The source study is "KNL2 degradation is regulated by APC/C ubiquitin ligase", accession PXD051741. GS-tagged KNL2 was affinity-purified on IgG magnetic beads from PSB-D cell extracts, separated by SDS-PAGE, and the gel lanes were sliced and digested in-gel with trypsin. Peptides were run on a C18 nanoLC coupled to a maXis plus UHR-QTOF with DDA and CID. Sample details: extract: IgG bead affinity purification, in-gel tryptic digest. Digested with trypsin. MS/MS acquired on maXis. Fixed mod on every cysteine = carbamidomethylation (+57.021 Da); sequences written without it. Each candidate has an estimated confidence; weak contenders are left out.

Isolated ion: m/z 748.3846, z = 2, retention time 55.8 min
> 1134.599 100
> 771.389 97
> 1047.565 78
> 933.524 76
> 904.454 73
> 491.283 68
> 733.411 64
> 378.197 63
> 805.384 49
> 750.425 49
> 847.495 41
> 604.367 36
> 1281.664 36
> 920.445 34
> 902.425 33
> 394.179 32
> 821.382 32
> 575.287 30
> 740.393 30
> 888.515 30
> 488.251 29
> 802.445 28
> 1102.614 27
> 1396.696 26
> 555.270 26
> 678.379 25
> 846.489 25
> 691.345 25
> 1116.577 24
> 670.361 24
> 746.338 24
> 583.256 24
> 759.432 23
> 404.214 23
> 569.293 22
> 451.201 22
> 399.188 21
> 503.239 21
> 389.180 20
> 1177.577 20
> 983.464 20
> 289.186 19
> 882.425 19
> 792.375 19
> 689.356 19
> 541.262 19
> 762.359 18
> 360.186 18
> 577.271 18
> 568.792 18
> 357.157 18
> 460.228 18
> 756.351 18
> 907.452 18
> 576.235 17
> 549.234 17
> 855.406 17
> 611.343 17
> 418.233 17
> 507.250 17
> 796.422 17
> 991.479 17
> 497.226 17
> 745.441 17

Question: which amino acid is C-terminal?
K = lysine.

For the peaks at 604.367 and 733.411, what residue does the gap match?
The gap is 129.044, which matches glutamate (E), residue mass 129.043.

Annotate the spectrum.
{"y4-H2O": 360.186, "y4": 378.197, "y5": 491.283, "y6": 604.367, "y7": 733.411, "b7-NH3": 746.338, "y8": 846.489, "y9": 933.524, "y10": 1047.565, "y11-H2O": 1116.577, "y11": 1134.599, "y12": 1281.664, "y13": 1396.696}

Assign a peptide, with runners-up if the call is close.
- VDFSNSLELIGSSK (prob. 99%)

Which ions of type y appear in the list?
y4, y5, y6, y7, y8, y9, y10, y11, y12 and y13.

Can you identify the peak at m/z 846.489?
The peak at m/z 846.489 comes from y8, that is, the last 8 residues (LELIGSSK), charge 1+.